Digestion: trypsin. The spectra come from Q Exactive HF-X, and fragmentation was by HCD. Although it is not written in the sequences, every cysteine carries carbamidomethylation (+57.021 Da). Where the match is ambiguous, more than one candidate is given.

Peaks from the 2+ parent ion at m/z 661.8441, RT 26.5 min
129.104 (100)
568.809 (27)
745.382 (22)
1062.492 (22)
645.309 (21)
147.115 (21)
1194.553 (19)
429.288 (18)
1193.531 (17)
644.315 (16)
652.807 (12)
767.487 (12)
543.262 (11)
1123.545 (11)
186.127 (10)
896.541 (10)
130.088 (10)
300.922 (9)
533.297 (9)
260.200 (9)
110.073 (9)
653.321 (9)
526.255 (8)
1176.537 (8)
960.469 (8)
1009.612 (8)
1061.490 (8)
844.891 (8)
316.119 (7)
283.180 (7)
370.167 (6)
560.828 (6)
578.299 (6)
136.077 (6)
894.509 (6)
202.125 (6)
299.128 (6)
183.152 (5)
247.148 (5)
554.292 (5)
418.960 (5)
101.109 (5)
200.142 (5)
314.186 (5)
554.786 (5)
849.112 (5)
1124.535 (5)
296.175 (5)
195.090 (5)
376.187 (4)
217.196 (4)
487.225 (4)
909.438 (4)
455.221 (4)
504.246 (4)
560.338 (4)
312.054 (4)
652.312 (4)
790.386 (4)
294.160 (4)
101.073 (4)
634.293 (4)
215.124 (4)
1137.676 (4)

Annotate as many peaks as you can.
101.07 is imm(Q), 101.11 is a1, 129.10 is y1-H2O, 130.09 is y1-NH3, 136.08 is imm(Y), 147.12 is y1, 200.14 is b2, 260.20 is y2, 533.30 is y5, 578.30 is b5, 653.32 is precursor-NH3^2, 745.38 is y7, 790.39 is b7, 960.47 is y9, 1123.55 is y10, 1176.54 is b11, 1194.55 is y11

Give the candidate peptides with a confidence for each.
KAYSQPDGSEIK (confidence 0.99)